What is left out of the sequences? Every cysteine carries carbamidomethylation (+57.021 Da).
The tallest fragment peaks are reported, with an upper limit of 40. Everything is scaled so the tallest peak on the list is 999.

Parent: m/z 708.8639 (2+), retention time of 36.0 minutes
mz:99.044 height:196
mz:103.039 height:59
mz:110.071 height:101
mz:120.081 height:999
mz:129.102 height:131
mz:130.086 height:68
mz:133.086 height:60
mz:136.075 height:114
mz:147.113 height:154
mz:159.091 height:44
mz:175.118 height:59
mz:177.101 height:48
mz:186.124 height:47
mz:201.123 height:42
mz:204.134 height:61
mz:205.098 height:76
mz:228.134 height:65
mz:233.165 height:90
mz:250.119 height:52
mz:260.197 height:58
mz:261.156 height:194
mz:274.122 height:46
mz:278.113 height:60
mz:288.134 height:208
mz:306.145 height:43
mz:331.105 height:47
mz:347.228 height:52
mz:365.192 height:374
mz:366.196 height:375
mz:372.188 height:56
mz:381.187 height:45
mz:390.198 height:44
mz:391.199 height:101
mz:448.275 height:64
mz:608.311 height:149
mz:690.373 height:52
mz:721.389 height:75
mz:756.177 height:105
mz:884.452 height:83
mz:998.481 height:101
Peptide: ASFINYICTSLK, probability 99%
Formula: C64H101N15O19S; Precursor error: +1.0 ppm; Cleavages seen: 8 of 11; Protein: Uncharacterized protein (PF3D7_1459400, Q8IKN7); Neutral mass: 1415.713 Da; Stretches of unproven order: A1-F3, I4-N5
Explained peaks:
- y1, 147.113
- y2, 260.197
- y3, 347.228
- y4, 448.275
- y5, 608.311
- y6, 721.389
- y7, 884.452
- b3, 306.145
- y1-18, 129.102
- y1-17, 130.086
- b3-18, 288.134
- SL internal, 201.123
- IN internal, 228.134
- NY-28 internal, 250.119
- IC internal, 274.122
- NY internal, 278.113
- INY internal, 391.199
- immonium F, 120.081
- immonium Y, 136.075

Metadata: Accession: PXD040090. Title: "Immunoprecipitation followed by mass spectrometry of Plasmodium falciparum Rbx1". Species sampled: Plasmodium falciparum 3D7. Conditions of this sample: genotype: episomal PfRbx1-myc expression; treatment: Myc-Trap immunoprecipitation; extract: anti-Myc immunoprecipitate eluate. The sample was digested using trypsin. Which instrument and fragmentation? Q Exactive HF and HCD.